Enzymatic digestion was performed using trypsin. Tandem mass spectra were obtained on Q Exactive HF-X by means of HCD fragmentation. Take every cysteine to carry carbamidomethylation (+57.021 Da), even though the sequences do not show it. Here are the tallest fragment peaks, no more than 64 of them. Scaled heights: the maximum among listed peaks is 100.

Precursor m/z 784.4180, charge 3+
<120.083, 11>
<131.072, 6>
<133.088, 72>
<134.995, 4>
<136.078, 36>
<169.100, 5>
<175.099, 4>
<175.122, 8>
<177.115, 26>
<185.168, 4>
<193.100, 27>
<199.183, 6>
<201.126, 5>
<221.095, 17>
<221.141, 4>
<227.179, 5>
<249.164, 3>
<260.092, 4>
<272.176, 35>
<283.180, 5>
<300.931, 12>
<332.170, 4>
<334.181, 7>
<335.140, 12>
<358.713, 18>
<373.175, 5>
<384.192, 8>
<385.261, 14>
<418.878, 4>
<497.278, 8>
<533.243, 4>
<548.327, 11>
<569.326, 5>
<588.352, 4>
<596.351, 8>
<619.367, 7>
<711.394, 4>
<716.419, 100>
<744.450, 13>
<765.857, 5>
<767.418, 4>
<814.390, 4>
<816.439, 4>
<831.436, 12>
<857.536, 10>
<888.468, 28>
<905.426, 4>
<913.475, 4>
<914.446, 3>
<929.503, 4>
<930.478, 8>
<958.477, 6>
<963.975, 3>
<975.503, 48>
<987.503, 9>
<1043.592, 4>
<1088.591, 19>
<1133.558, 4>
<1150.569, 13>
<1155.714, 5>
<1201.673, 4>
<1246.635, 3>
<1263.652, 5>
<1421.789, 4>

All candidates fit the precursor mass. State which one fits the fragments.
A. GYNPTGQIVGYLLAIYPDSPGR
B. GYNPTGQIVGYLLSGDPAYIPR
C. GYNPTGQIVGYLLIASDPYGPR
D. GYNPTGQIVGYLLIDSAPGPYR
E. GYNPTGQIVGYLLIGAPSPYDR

Choose B, GYNPTGQIVGYLLSGDPAYIPR. b and y ions that find a matching peak: 11 for A, 18 for B, 12 for C, 11 for D and 11 for E.

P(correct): 0.99
Peak identities:
136.078,imm(Y)
169.100,internal PA
175.122,y1
193.100,a2
199.183,internal LL-CO
201.126,internal LS
221.095,b2
227.179,internal LL
260.092,internal SGD
272.176,y2
334.181,internal GYL
335.140,b3
358.713,y6^2
373.175,internal LSGD
384.192,internal PTGQ
385.261,y3
497.278,internal PTGQI
533.243,b5
548.327,y4
596.351,internal PTGQIV
619.367,y5
716.419,y6
814.390,b8-NH3
888.468,y8
930.478,b9
958.477,y9-NH3
975.503,y9
987.503,b10
1088.591,y10
1150.569,b11
1201.673,y11
1246.635,b12-NH3
1263.652,b12